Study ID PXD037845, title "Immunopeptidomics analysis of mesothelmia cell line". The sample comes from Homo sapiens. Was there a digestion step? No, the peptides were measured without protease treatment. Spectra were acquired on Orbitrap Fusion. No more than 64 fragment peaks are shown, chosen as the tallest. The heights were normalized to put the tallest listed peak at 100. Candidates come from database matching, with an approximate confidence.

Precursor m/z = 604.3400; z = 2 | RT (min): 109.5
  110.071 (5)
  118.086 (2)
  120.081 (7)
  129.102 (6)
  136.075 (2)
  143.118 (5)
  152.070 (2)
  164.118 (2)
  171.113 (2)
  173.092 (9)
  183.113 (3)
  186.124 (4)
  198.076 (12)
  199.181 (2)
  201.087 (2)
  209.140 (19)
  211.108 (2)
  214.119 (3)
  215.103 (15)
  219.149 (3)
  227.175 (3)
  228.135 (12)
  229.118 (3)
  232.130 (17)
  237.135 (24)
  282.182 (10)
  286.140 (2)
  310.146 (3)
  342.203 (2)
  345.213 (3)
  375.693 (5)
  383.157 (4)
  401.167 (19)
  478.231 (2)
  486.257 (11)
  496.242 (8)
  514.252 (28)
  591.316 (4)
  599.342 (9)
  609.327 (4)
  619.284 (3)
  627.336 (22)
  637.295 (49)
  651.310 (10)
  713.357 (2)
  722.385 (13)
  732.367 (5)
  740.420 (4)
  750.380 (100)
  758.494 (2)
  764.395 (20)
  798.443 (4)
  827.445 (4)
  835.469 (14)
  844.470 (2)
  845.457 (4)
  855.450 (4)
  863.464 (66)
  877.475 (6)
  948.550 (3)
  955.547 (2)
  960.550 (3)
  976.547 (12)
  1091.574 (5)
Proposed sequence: HVPSTDLILNV (confidence 0.99)
Theoretical neutral mass: 1206.6608 Da
Precursor mass error: +3.8 ppm
Bonds covered: 6 of 10
Organism: Homo sapiens
Observed mass: 1206.665 Da
Order not shown by the fragments: H1-V2, P3-D6
Peak labels: 118.086 y1 | 232.130 y2 | 345.213 y3 | 237.135 b2 | 637.295 b6 | 750.380 b7 | 375.693 b7²⁺ | 863.464 b8 | 976.547 b9 | 214.119 y2-H2O | 215.103 y2-NH3 | 619.284 b6-H2O | 310.146 b6-H2O²⁺ | 732.367 b7-H2O | 845.457 b8-H2O | 209.140 a2 | 722.385 a7 | 835.469 a8 | 948.550 a9 | 199.181 int. LI-CO | 227.175 int. LI | 228.135 int. LN | 229.118 int. DL | 286.140 int. PST | 342.203 int. DLI | 401.167 int. PSTD | 514.252 int. PSTDL | 627.336 int. PSTDLI | 110.071 imm(H)